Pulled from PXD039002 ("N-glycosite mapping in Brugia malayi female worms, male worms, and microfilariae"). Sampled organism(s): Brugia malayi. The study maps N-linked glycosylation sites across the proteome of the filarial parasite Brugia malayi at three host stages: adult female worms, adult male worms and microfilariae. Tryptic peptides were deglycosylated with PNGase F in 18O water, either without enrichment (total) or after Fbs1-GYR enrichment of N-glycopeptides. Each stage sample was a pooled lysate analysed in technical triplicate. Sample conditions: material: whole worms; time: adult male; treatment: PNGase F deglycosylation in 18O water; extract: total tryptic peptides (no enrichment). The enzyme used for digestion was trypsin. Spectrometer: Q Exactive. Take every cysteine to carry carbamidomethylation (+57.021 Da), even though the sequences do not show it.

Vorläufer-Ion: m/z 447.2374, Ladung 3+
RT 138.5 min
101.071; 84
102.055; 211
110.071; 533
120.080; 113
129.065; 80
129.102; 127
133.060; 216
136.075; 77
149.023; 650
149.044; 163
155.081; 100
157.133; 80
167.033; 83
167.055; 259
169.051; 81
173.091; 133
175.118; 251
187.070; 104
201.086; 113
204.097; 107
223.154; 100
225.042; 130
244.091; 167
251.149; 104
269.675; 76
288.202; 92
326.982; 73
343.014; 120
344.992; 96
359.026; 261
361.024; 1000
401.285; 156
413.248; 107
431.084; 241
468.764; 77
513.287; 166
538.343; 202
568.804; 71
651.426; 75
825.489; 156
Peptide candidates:
* ADQAESSLHLIR, 0.99
PTMs: none
Molecular formula: C56H94N18O20
Monoisotopic mass: 1338.6892 Da
Matched intensity: 34%
Measured neutral mass: 1338.690 Da
Peak assignments:
110.07	imm(H)
175.12	y1
102.06	imm(E)
538.34	y4
513.29	y9^2
825.49	y7
401.29	y3
413.25	y7^2
187.07	b2
288.20	y2
101.07	imm(Q)
468.76	y8-H2O^2
269.68	y4^2
651.43	y5
568.80	y10-NH3^2